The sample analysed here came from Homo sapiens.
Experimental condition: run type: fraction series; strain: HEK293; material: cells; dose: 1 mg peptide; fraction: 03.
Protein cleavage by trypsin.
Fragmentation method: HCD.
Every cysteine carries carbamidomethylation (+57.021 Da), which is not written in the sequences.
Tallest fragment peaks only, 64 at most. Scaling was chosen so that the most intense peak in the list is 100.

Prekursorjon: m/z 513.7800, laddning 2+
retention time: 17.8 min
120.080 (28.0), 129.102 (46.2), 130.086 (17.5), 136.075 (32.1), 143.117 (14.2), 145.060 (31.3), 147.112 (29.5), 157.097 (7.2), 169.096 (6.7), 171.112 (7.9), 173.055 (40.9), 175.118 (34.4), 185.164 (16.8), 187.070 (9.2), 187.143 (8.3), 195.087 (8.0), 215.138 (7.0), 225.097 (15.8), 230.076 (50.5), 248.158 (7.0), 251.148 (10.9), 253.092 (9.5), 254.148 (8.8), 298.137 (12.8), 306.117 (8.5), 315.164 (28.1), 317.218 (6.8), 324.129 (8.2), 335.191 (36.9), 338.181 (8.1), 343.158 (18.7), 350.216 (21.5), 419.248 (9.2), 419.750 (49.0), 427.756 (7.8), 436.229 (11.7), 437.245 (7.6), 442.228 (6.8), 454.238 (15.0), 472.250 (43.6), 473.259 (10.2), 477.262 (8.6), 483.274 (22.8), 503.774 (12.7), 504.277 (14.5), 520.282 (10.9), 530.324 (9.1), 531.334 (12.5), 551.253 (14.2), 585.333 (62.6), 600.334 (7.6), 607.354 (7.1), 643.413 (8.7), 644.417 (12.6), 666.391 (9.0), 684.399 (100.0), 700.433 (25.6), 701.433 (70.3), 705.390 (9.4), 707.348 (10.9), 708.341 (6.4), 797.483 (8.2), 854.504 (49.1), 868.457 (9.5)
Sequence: [Carbamyl]-EGIVLHSTK 0.99
Modifications: carbamylation on the N-terminus
Precursor mass error: -5.0 ppm
Taxon: Homo sapiens
Observed mass: 1025.545 Da
Stretches of unproven order: none
Ions assigned: 147.112: y1 | 248.158: y2 | 335.191: y3 | 472.250: y4 | 585.333: y5 | 684.399: y6 | 797.483: y7 | 854.504: y8 | 427.756: y8²⁺ | 173.055: b1 | 230.076: b2 | 343.158: b3 | 442.228: b4 | 129.102: y1-H2O | 130.086: y1-NH3 | 454.238: y4-H2O | 666.391: y6-H2O | 145.060: a1 | 315.164: a3 | 143.117: int(GI-CO) | 171.112: int(GI) | 225.097: int(HS) | 251.148: int(LH) | 338.181: int(LHS) | 350.216: int(VLH) | 437.245: int(VLHS)